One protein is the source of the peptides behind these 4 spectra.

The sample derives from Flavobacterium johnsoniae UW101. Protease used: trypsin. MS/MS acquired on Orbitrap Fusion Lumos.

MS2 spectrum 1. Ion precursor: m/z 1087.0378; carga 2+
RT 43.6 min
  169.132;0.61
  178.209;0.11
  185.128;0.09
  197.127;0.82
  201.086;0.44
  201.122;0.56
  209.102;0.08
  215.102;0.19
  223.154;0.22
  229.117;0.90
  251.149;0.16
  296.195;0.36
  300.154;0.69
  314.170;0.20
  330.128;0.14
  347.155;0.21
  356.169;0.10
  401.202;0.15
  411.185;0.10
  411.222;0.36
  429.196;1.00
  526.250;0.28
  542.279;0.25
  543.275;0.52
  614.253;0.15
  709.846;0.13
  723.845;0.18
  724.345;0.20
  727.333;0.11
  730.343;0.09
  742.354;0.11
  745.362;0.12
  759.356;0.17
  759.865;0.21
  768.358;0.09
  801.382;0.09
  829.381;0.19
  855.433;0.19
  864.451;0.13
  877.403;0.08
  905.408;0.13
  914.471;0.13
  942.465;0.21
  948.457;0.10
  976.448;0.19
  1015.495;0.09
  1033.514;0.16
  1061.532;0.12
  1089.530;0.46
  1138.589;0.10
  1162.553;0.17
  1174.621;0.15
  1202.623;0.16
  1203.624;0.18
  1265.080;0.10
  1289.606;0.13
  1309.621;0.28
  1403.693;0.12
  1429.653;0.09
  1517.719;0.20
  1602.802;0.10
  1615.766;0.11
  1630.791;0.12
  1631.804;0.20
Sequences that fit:
1. DLAEIFSKEEFHALPVVDN [confident, 99%]
Fragment annotation: 169.132: internal PV-CO; 185.128: internal LA; 197.127: internal PV; 201.086: internal AE; 201.122: a2; 209.102: internal HA; 215.102: internal VD; 229.117: b2; 296.195: internal PVV; 300.154: b3; 314.170: internal LAE; 330.128: y3-NH3; 347.155: y3; 356.169: internal FHA; 401.202: a4; 411.185: b4-H2O; 411.222: internal PVVD; 429.196: b4; 526.250: y5-NH3; 542.279: b5; 543.275: y5; 723.845: b12²⁺; 724.345: b12²⁺ iso1; 759.356: b13²⁺; 855.433: b15-H2O²⁺; 864.451: y8; 1015.495: b9-H2O; 1033.514: b9; 1162.553: b10; 1309.621: b11; 1429.653: b12-NH3; 1517.719: b13; 1602.802: a14; 1630.791: b14; 1631.804: y14

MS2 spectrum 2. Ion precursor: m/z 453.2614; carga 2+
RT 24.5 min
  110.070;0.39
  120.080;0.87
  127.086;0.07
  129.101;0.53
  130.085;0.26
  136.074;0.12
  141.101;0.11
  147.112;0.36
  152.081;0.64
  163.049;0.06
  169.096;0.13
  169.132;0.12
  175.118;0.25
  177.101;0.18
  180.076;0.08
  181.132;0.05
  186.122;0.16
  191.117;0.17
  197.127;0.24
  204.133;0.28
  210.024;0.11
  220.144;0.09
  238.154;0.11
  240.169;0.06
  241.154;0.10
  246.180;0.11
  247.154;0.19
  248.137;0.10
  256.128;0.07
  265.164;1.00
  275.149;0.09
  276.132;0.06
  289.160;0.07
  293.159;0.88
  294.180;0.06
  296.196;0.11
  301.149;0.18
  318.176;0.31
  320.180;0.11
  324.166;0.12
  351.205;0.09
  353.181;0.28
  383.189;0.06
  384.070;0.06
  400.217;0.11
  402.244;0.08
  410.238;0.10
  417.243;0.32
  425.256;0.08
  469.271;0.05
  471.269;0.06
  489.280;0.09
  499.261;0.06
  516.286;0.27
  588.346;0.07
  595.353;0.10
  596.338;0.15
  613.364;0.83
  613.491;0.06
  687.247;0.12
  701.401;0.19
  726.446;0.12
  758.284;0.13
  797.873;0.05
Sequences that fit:
1. (+42.01)-HLPVVNGK [fairly confident, 90%]
Fragment annotation: 110.070: imm(H); 129.101: y1-H2O; 130.085: y1-NH3; 147.112: y1; 152.081: a1; 169.132: internal PV-CO; 180.076: b1; 186.122: y2-H2O; 197.127: internal PV; 204.133: y2; 265.164: a2; 275.149: b2-H2O; 293.159: b2; 296.196: internal PVV; 301.149: y3-NH3; 318.176: y3; 400.217: y4-NH3; 410.238: internal PVVN; 417.243: y4; 471.269: b4-H2O; 489.280: b4; 588.346: b5; 596.338: y6-NH3; 613.364: y6; 726.446: y7

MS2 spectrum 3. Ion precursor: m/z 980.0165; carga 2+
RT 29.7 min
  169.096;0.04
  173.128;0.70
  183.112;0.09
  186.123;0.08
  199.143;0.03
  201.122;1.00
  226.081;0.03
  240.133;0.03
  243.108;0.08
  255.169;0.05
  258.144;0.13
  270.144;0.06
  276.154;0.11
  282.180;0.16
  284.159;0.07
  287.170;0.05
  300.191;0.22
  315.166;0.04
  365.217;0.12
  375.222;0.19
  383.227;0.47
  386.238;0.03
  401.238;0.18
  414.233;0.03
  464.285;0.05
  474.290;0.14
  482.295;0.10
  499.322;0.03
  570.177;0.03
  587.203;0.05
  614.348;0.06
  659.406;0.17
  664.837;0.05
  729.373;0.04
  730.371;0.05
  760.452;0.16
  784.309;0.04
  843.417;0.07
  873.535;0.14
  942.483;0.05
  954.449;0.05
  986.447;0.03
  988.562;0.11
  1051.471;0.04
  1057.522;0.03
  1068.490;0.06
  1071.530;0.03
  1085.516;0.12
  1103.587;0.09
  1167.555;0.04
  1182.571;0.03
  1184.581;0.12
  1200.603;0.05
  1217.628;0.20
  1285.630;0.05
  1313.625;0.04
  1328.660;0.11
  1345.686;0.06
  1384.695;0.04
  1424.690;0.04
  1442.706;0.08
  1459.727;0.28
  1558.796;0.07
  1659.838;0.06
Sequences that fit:
1. TVVTVNQNDDLTK(+57.02)VVEK [fairly confident, 90%]
Fragment annotation: 173.128: a2; 183.112: b2-H2O; 199.143: internal VV; 201.122: b2; 243.108: internal NQ; 258.144: y2-H2O; 276.154: y2; 282.180: b3-H2O; 287.170: internal TK(+57.02); 300.191: b3; 315.166: internal TVN; 375.222: y3; 383.227: b4-H2O; 386.238: internal TK(+57.02)V; 401.238: b4; 414.233: internal VTVN; 474.290: y4; 482.295: b5-H2O; 499.322: internal LTK(+57.02)V; 614.348: b6; 659.406: y5; 664.837: y11-NH3²⁺; 730.371: y12²⁺; 760.452: y6; 873.535: y7; 954.449: b9-NH3; 988.562: y8; 1068.490: b10-H2O; 1103.587: y9; 1200.603: y10-NH3; 1217.628: y10; 1328.660: y11-NH3; 1345.686: y11; 1442.706: y12-NH3; 1459.727: y12; 1558.796: y13; 1659.838: y14

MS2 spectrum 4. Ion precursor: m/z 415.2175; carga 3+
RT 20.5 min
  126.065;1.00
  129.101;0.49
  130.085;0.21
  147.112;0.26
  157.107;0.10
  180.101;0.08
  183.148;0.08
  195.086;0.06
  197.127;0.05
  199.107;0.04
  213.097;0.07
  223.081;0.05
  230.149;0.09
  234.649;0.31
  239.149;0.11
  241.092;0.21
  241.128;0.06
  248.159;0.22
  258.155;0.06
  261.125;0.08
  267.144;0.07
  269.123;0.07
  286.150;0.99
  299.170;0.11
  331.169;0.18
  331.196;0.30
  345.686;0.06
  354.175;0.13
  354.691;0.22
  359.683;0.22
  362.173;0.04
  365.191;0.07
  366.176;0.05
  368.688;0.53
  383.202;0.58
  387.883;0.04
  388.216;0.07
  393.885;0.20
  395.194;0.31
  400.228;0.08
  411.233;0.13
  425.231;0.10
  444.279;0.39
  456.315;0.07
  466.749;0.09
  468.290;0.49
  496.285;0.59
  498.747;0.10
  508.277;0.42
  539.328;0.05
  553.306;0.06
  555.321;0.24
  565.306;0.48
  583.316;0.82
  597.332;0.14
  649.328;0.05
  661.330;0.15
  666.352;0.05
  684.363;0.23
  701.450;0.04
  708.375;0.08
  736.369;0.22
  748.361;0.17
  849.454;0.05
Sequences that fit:
1. REPISH(+15.99)IM(+15.99)TK [fairly confident, 90%]
Fragment annotation: 129.101: y1-H2O; 130.085: y1-NH3; 147.112: y1; 213.097: internal SH(+15.99)-CO; 223.081: internal SH(+15.99)-H2O; 230.149: y2-H2O; 239.149: internal H(+15.99)I-CO; 241.092: internal SH(+15.99); 248.159: y2; 258.155: a2; 261.125: internal IM(+15.99); 267.144: internal H(+15.99)I; 269.123: b2-NH3; 286.150: b2; 299.170: y5-CH4SO²⁺; 331.169: y5²⁺; 331.196: y3-CH4SO; 354.175: internal ISH(+15.99); 359.683: b6-H2O²⁺; 362.173: internal IM(+15.99)T; 365.191: b3-H2O; 366.176: b3-NH3; 368.688: b6²⁺; 383.202: b3; 393.885: parent-CH4SO³⁺; 395.194: y3; 425.231: b7²⁺; 444.279: y4-CH4SO; 468.290: a4; 496.285: b4; 498.747: b8²⁺; 508.277: y4; 555.321: a5; 565.306: b5-H2O; 583.316: b5; 597.332: y5-CH4SO; 661.330: y5; 684.363: y6-CH4SO; 708.375: a6; 736.369: b6; 748.361: y6; 849.454: b7

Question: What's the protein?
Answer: CBS domain containing protein (Fjoh_1068, A5FL09).

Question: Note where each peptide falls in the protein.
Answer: REPISHIMTK (4-13), TVVTVNQNDDLTKVVEK (14-30), HLPVVNGK (38-45), DLAEIFSKEEFHALPVVDN (100-118).

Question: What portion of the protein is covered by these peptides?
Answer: Coverage by residue: 54 of 139 (39%).